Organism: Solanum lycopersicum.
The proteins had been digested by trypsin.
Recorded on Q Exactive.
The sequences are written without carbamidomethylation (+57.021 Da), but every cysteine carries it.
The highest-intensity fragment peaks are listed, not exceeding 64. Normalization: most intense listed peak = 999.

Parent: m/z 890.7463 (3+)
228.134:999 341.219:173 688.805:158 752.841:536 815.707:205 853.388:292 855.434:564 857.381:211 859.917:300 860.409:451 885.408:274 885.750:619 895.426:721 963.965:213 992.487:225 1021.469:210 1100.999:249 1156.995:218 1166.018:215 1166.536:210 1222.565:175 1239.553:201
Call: LNIECNHATLAGHSCHHELETAR (prob. 0.99)
PTMs: only the fixed ones
Elemental formula: C109H172N38O37S2
Theoretical neutral mass: 2669.2187 Da
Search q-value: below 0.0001
Measured neutral mass: 2669.217 Da
Residues the ladder does not order: L1-N2, C5-N6, T9-L10, A11-G12, S14-C15, H17-R23
Marked peaks:
228.134 999 b2
341.219 173 b3
688.805 158 y11^2+
752.841 536 y13^2+
815.707 205 ?
853.388 292 ?
855.434 564 y7
857.381 211 ?
859.917 300 y15^2+
860.409 451 ?
885.408 274 ?
885.750 619 ?
895.426 721 y16^2+
963.965 213 y17^2+
992.487 225 y8
1021.469 210 ?
1100.999 249 y19^2+
1156.995 218 y20-17^2+
1166.018 215 ?
1166.536 210 ?
1222.565 175 ?
1239.553 201 y10